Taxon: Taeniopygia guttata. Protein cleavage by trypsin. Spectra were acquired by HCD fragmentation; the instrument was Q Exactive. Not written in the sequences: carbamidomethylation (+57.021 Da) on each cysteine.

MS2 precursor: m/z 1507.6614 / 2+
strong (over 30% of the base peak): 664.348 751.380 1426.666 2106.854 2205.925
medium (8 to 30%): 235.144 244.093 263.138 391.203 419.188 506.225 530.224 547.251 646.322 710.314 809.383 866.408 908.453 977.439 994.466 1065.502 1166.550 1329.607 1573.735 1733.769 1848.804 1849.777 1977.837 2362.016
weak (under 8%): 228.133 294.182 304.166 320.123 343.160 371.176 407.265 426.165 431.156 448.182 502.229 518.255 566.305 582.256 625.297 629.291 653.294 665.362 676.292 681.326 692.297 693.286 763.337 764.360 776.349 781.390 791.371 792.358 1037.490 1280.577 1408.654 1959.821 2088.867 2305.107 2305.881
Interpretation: YVQDFGVVEEDCFPYTAQDSPCLFK [0.99]
Modifications: only the fixed ones
Calculated monoisotopic mass: 3013.3150 Da
Intensity explained: 72%
Bond coverage: 18 of 24
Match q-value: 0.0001
Fragment annotation:
228.133,VQ internal
235.144,a2
244.093,QD internal
263.138,b2
294.182,y2
304.166,FGV internal
320.123,DFG internal
343.160,VQD internal
371.176,PCL internal
407.265,y3
448.182,QDFG internal
506.225,b4
625.297,a5
653.294,b5
664.348,y5
676.292,PYTAQD internal
692.297,b6-H2O
693.286,b6-NH3
710.314,b6
751.380,y6
781.390,a7
791.371,b7-H2O
792.358,b7-NH3
809.383,b7
866.408,y7
908.453,b8
977.439,y8-NH3
994.466,y8
1037.490,b9
1065.502,y9
1329.607,y11
1408.654,y12-H2O
1426.666,y12
1573.735,y13
1733.769,y14
1959.821,y16-H2O
1977.837,y16
2088.867,y17-H2O
2205.925,y18
2362.016,y20